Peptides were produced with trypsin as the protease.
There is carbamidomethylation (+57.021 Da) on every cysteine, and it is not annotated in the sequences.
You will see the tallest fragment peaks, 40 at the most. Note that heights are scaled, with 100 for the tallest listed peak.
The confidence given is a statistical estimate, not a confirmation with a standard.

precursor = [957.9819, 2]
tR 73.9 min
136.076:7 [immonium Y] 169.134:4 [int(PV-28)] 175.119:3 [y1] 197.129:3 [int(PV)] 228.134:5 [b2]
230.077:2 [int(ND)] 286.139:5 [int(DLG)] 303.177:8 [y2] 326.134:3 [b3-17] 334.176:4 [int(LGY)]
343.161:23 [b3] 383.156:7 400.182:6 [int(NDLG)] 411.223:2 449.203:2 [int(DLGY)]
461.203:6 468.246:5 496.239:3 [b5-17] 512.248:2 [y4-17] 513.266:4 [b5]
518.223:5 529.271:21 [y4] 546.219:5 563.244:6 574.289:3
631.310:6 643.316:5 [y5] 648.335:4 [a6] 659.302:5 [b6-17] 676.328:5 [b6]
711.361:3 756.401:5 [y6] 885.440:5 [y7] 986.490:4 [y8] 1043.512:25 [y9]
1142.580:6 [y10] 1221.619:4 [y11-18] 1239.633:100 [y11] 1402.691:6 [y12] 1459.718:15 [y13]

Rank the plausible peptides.
- LNDLGYPVGTELNPEQR | 99%

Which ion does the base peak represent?
The ion observed at m/z 1239.633 is y11. It represents the last 11 residues (PVGTELNPEQR), charge 1+.